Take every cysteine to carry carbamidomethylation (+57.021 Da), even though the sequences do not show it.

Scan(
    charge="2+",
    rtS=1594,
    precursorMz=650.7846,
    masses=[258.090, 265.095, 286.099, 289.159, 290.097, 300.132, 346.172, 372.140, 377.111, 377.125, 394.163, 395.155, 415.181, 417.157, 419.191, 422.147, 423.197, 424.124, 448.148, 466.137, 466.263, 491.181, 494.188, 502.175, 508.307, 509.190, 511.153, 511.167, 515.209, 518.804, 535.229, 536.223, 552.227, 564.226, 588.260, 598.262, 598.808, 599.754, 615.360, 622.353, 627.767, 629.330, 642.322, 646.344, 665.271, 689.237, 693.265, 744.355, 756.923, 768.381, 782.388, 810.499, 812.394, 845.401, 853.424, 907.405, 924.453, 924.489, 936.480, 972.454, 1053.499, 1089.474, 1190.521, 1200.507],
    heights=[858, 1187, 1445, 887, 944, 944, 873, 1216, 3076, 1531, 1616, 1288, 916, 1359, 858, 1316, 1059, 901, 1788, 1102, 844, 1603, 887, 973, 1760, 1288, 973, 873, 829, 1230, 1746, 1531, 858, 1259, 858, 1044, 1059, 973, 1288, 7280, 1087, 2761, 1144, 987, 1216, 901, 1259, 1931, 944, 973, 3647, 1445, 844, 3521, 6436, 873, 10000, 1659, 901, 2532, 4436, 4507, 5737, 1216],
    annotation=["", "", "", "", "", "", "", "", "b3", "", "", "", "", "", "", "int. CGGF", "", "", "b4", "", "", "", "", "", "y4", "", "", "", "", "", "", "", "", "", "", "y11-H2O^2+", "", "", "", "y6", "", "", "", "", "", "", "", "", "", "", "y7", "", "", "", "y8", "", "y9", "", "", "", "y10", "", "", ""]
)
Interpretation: SCEAACGGFITK (99%)
Elemental formula: C53H85N15O19S2
Share of listed intensity explained: 35%
Cleavages seen: 6 of 11
Measured neutral mass: 1299.555 Da
Stretches of unproven order: S1-C2, F9-K12

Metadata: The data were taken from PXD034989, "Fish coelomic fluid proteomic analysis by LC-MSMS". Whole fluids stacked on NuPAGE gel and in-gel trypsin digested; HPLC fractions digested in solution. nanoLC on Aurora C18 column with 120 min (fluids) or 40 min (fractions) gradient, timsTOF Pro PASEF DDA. The digesting enzyme was trypsin. Spectra were acquired on timsTOF Pro.